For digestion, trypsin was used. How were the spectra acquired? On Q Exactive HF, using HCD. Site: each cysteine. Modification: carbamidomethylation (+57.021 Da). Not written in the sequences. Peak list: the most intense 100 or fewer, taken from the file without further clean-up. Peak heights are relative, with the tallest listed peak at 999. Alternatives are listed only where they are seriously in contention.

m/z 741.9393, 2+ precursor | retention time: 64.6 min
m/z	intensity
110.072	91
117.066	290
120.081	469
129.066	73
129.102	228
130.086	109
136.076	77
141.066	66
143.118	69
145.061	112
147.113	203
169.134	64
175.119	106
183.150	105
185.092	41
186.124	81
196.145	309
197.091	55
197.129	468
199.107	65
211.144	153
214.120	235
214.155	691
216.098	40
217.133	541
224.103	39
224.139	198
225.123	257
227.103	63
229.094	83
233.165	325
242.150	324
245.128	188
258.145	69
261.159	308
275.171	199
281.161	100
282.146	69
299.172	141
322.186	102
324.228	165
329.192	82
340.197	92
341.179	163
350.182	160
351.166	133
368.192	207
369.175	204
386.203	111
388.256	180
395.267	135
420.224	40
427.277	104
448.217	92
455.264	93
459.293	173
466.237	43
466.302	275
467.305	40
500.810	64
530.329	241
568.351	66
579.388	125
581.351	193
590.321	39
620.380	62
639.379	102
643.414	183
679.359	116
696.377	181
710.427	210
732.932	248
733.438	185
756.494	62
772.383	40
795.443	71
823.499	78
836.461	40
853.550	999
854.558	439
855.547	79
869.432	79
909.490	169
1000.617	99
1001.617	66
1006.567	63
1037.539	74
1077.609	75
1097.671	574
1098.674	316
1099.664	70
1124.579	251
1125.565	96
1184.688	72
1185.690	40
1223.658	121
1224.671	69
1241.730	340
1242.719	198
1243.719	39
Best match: QLGSPFPLLAAIGAK, 0.99
Modifications: none
Intensity explained: 64%
Bond coverage: 12 of 14
Annotated peaks: y1 at 147.113, y3 at 275.171, y4 at 388.256, y5 at 459.293, y6 at 530.329, y7 at 643.414, y8 at 756.494, y9 at 853.550, y9++ at 427.277, y10 at 1000.617, y10++ at 500.810, y11 at 1097.671, y13 at 1241.730, b2 at 242.150, b3 at 299.172, b4 at 386.203, y1-H2O at 129.102, y1-NH3 at 130.086, y3-NH3 at 258.145, b2-H2O at 224.139, b2-NH3 at 225.123, b3-H2O at 281.161, b3-NH3 at 282.146, b4-H2O at 368.192, b4-NH3 at 369.175, b10-H2O at 1006.567, b11-H2O at 1077.609, a2 at 214.155, precursor-H2O++ at 732.932, internal GS-CO at 117.066, internal GA at 129.066, internal GS at 145.061, internal PL-CO at 183.150, internal SP at 185.092, internal PL at 211.144, internal PF-CO at 217.133, internal PF at 245.128, internal PLL at 324.228, internal PLLA at 395.267, internal PFPL at 455.264, internal PLLAA at 466.302, internal PFPLL at 568.351, internal PLLAAI at 579.388, Imm-F at 120.081, internal PLLAA isotope at 467.305, precursor-H2O++ isotope at 733.438, y9 isotope at 854.558, y10 isotope at 1001.617, y11 isotope at 1098.674